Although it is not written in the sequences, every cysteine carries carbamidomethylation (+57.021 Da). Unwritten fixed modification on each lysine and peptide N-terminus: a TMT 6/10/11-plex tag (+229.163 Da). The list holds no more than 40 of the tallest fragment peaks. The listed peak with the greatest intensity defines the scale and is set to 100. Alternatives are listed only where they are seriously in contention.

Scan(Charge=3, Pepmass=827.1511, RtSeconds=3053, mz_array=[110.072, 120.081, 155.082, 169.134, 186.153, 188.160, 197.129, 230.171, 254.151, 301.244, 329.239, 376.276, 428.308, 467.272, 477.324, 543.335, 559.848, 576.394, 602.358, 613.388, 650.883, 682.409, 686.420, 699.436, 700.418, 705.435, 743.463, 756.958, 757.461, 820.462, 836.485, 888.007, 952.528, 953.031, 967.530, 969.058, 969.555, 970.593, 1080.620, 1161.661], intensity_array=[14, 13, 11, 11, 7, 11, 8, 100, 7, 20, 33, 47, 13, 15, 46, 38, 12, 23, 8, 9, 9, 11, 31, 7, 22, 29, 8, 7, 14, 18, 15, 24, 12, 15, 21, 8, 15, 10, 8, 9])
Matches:
#1 VVDRPGPPVGPVIFDEVTK (99%)
Formula: C109[13C]8H189N25[15N]2O31 | Theoretical neutral mass: 2478.4252 Da | Mass error: +2.5 ppm | From protein: Titin (Ttn, A2ASS6) | Position in protein: 18697-18715 | Species: Mus musculus | Observed mass: 2478.431 Da | Termini: one end was not made by the enzyme
Peak assignments: 120.081 = immonium F | 155.082 = internal PG | 169.134 = internal PV-CO | 197.129 = internal PV | 230.171 = whole tag | 254.151 = internal PVG | 301.244 = a1 | 329.239 = b1 | 376.276 = y1 | 428.308 = b2 | 467.272 = b7-NH3++ | 477.324 = y2 | 543.335 = b3 | 576.394 = y3 | 602.358 = b10++ | 650.883 = b11++ | 682.409 = b4-NH3 | 699.436 = b4 | 700.418 = b12++ | 705.435 = y4 | 756.958 = b13++ | 820.462 = y5 | 836.485 = b6-NH3 | 888.007 = b15++ | 952.528 = b16++ | 953.031 = b16++ iso1 | 967.530 = y6 | 969.058 = y16++ | 969.555 = y16++ iso1 | 1080.620 = y7

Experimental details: The sample derives from Mus musculus. Sample conditions: strain: C57BL/6 background; material: tibialis anterior muscle; health: mixed: healthy and Duchenne muscular dystrophy models; time: 80 weeks of age; multiplexed genotypes: wild type, mdx, mdx52 (3 mice each); fraction: IEF fraction 56. Protein digestion was performed with trypsin. MS/MS on Q Exactive, fragmentation by HCD.